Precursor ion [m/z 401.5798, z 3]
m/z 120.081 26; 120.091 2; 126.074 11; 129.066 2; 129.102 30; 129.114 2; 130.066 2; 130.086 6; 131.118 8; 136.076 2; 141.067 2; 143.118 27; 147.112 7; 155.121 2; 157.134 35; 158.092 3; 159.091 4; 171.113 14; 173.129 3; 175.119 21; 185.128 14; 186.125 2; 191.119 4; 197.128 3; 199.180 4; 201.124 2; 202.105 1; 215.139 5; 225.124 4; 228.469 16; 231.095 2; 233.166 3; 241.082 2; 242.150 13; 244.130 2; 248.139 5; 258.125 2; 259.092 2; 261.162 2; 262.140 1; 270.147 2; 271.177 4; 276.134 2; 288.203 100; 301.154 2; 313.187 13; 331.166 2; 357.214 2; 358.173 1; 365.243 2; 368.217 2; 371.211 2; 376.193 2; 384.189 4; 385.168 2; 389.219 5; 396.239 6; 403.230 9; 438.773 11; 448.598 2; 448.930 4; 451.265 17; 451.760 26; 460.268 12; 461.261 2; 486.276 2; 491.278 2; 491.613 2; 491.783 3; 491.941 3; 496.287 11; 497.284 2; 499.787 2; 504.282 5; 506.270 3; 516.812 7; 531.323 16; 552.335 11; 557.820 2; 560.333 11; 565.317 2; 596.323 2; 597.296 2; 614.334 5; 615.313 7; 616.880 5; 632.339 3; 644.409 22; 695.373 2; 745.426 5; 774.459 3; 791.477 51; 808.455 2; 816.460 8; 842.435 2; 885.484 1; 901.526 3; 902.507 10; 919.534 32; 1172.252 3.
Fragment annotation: 175.12 = y1 +R; 288.20 = y2 +I; 403.23 = y3 +D; 531.32 = y4 +K; 644.41 = y5 +L; 791.48 = y6 +F; 396.24 = y6 2+; 919.53 = y7 +Q; 460.27 = y7 2+; 516.81 = y8 2+ +I; 552.34 = y9 2+ +A; 171.11 = b2 +VA; 158.09 = y1-NH3; 271.18 = y2-NH3; 774.46 = y6-NH3; 901.53 = y7-H2O; 902.51 = y7-NH3; 451.27 = y7-H2O 2+; 451.76 = y7-NH3 2+; 143.12 = a2; 157.13 = AI-CO internal; 185.13 = AI internal; 233.17 = FL-CO internal; 242.15 = IQ internal; 244.13 = KD internal; 248.14 = QF-CO internal; 261.16 = FL internal; 276.13 = QF internal; 313.19 = AIQ internal; 357.21 = LKD internal; 389.22 = IQF internal; 504.28 = FLKD internal; 120.08 = Imm-F; 129.11 = Imm-R
Sequences that fit:
- VAIQFLKDIR - near certain
Modifications: none
Calculated mass: 1201.7183 Da
Share of listed intensity explained: 67%
Backbone bonds with an ion: 9 of 9
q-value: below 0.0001
From protein: Sphingosine-1-phosphate lyase 1 (SGPL1, O95470)
Taxon: Homo sapiens
Observed mass: 1201.718 Da
Stretches of unproven order: none

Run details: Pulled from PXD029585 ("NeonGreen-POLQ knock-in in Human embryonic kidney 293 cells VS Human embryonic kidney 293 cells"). The sample comes from Homo sapiens. Sample conditions: strain: HEK-293T; material: nuclear extract; extract: mNeonGreen-Trap immunoprecipitation. Proteins were cut into peptides with trypsin. MS2 spectra: HCD, acquired on Orbitrap Exploris 480.